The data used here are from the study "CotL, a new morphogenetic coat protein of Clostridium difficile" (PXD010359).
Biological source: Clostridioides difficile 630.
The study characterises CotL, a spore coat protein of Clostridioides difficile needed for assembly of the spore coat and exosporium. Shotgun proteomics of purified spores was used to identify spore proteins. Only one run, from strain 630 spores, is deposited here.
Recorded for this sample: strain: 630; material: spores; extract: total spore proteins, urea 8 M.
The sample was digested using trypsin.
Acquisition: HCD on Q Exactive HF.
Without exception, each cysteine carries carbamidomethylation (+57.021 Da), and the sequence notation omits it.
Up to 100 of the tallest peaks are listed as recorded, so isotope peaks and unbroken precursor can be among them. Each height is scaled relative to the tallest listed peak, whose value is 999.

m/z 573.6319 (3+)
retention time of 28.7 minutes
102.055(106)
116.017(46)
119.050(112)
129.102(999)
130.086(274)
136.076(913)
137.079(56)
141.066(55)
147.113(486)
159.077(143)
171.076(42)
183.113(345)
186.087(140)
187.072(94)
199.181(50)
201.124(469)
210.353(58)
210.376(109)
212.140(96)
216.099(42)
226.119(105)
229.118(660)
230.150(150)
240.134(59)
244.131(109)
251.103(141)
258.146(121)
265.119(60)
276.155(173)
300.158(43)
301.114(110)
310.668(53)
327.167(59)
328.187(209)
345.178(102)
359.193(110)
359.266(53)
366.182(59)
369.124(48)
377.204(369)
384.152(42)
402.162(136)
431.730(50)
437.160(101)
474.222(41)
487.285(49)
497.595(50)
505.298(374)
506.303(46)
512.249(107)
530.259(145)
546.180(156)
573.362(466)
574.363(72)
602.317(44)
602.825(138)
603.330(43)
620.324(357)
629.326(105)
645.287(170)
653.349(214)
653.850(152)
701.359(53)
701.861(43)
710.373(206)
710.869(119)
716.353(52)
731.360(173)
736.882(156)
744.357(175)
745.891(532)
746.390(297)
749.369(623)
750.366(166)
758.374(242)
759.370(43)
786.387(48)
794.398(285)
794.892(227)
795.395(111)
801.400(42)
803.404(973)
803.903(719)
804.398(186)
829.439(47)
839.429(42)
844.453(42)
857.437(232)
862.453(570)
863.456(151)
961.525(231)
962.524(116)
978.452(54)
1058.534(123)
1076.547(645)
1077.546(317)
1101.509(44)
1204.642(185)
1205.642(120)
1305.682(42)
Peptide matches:
1) IDANTKDVLEDKTEK, 99%
Monoisotopic mass: 1717.8734 Da
Bond coverage: 14 of 14
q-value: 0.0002
Species: Clostridioides difficile
Residues whose order the peaks leave open: none
Annotation: 102.055 [immonium E], 129.102 [y1-H2O], 130.086 [y1-NH3], 147.113 [y1], 159.077 [int(DA-CO)], 186.087 [int(AN)], 187.072 [int(DA)], 201.124 [a2], 212.140 [int(TK-H2O)], 216.099 [int(NT)], 229.118 [b2], 230.150 [int(TK)], 244.131 [int(KD)], 258.146 [y2-H2O], 276.155 [y2], 300.158 [b3], 301.114 [int(DAN)], 310.668 [y5²⁺], 327.167 [int(TKD-H2O)], 328.187 [int(DVL)], 345.178 [int(TKD)], 359.193 [y3-H2O], 366.182 [y6-H2O²⁺], 377.204 [y3], 402.162 [int(DANT)], 431.730 [y7²⁺], 474.222 [int(EDKT)], 487.285 [y4-H2O], 497.595 [y13³⁺], 505.298 [y4], 506.303 [y4 iso1], 530.259 [y9-NH3²⁺], 602.317 [y5-H2O], 602.825 [y10²⁺], 603.330 [y10²⁺ iso1], 620.324 [y5], 653.349 [y11²⁺], 653.850 [y11²⁺ iso1], 701.359 [y12-H2O²⁺], 701.861 [y12-H2O²⁺ iso1], 710.373 [y12²⁺], 710.869 [y12²⁺ iso1], 731.360 [y6-H2O], 736.882 [y13-H2O²⁺], 745.891 [y13²⁺], 746.390 [y13²⁺ iso1], 749.369 [y6], 750.366 [y6 iso1], 758.374 [b7], 794.398 [y14-H2O²⁺], 803.404 [y14²⁺], 803.903 [y14²⁺ iso1], 804.398 [y14²⁺ iso2], 829.439 [a8], 839.429 [b8-H2O], 857.437 [b8], 862.453 [y7], 863.456 [y7 iso1], 961.525 [y8], 962.524 [y8 iso1], 1058.534 [y9-H2O], 1076.547 [y9], 1077.546 [y9 iso1], 1204.642 [y10], 1205.642 [y10 iso1], 1305.682 [y11]